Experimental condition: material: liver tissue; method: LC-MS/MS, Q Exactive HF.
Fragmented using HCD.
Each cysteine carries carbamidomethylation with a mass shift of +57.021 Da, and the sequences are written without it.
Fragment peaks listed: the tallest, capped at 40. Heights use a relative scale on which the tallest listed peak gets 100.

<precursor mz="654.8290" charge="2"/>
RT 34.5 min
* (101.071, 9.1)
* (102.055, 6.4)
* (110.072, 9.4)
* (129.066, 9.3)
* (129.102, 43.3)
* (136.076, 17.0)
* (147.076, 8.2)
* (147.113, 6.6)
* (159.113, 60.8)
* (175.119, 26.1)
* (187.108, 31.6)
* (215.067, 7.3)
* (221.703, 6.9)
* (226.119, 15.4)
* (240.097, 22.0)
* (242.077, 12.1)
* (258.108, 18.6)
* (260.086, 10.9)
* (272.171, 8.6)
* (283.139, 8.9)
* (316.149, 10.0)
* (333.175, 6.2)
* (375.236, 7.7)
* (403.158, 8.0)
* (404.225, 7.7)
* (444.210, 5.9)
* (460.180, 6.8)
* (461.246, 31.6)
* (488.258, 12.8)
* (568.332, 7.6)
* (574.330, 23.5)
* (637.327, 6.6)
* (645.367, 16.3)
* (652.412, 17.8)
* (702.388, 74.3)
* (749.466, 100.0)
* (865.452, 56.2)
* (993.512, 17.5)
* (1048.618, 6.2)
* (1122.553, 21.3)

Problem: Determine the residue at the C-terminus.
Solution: R (arginine).

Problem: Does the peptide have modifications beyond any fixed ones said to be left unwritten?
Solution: The answer is no.

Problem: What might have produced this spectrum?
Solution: SVEQYGALGGTAR [99%]

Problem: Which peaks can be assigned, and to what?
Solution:
m/z 101.071: imm(Q)
m/z 102.055: imm(E)
m/z 129.066: internal GA
m/z 136.076: imm(Y)
m/z 159.113: a(2)
m/z 175.119: y(1)
m/z 187.108: b(2)
m/z 240.097: internal EQ-18
m/z 258.108: internal EQ
m/z 316.149: b(3)
m/z 404.225: y(4)
m/z 444.210: b(4)
m/z 461.246: y(5)
m/z 488.258: y(10)-18^2
m/z 574.330: y(6)
m/z 645.367: y(7)
m/z 702.388: y(8)
m/z 865.452: y(9)
m/z 993.512: y(10)
m/z 1122.553: y(11)

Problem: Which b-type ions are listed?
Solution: b2, b3 and b4.